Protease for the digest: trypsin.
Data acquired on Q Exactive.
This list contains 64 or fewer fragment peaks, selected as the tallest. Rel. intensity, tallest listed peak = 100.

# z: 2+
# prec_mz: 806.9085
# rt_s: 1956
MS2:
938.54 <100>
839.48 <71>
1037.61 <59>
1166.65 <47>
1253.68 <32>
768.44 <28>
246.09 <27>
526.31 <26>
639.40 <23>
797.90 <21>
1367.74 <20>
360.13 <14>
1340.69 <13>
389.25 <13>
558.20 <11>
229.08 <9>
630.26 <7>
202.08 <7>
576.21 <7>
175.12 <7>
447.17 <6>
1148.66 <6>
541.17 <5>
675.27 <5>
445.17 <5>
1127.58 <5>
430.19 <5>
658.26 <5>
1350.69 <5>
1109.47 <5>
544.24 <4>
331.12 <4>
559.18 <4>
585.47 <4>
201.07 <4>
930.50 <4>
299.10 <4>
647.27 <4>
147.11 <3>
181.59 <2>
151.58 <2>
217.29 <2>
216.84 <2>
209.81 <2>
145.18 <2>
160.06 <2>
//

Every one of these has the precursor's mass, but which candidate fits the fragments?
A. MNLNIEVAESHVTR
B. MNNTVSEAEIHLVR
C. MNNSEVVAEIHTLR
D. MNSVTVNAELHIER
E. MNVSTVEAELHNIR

Option C.

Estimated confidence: confident, 99%
Interpreted peaks: 938.54 y8; 839.48 y7; 1037.61 y9; 1166.65 y10; 1253.68 y11; 768.44 y6; 246.09 b2; 526.31 y4; 639.40 y5; 797.90 precursor-H2O^2+; 1367.74 y12; 360.13 b3; 389.25 y3; 558.20 b5-H2O; 202.08 NS internal; 576.21 b5; 175.12 y1; 447.17 b4; 675.27 b6; 430.19 NSEV internal; 1350.69 y12-NH3; 331.12 NSE internal; 559.18 b5-NH3